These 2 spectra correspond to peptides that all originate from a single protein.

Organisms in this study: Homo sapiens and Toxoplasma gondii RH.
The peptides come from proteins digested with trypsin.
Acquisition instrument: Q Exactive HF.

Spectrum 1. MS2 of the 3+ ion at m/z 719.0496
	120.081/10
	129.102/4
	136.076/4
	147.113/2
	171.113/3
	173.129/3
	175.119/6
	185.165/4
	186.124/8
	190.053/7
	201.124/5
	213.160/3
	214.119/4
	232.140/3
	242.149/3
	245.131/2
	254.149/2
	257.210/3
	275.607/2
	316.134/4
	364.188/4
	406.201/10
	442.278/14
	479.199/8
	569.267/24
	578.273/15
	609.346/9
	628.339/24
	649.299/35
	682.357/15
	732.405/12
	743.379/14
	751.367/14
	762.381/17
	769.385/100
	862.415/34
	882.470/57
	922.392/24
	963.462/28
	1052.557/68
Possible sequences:
#1 NVPAM[+15.9949]YVAIQAVLSLYSSGR (98%)
Fragment matches: imm(Y) = 136.076; int. VA = 171.113; int. LS-CO = 173.129; y1 = 175.119; int. VL-CO = 185.165; a2 = 186.124; int. LS = 201.124; int. VL = 213.160; b2 = 214.119; y2 = 232.140; int. IQ = 242.149; int. PAM[+15.9949] = 316.134; int. SLY = 364.188; y4 = 406.201; int. PAM[+15.9949]Y = 479.199; y5 = 569.267; int. PAM[+15.9949]YVA = 649.299; y6 = 682.357; y14++ = 732.405; y7-H2O = 751.367; y7 = 769.385; b8 = 862.415; y8 = 882.470; y10 = 1052.557

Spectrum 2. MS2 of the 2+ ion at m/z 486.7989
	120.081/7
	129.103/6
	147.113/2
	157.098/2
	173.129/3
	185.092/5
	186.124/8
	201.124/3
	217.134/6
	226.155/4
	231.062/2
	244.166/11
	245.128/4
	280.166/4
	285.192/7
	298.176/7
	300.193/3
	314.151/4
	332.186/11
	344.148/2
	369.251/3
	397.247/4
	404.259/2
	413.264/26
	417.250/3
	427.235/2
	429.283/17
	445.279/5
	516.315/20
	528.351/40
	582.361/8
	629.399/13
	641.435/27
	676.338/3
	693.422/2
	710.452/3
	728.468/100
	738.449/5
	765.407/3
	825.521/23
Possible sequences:
#1 FPSIVGKPK (99%)
Fragment matches: imm(F) = 120.081; y1-H2O = 129.103; y1 = 147.113; int. VG = 157.098; int. SI-CO = 173.129; int. PS = 185.092; int. GK = 186.124; int. SI = 201.124; a2 = 217.134; y2-H2O = 226.155; y2 = 244.166; b2 = 245.128; int. PSI-H2O = 280.166; int. VGK = 285.192; int. PSI = 298.176; int. SIV = 300.193; b3-H2O = 314.151; int. PSIV = 397.247; y8-H2O++ = 404.259; y8++ = 413.264; b4-H2O = 427.235; y4 = 429.283; y5 = 528.351; int. PSIVGK = 582.361; y6 = 641.435; y7-H2O = 710.452; y7 = 728.468; y8 = 825.521

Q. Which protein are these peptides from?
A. Actin (ACT1, P53476, Toxoplasma gondii).

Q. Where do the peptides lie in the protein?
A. FPSIVGKPK (32-40), NVPAMYVAIQAVLSLYSSGR (129-148).

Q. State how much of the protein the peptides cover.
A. Coverage: 29 of 376 residues, 8%.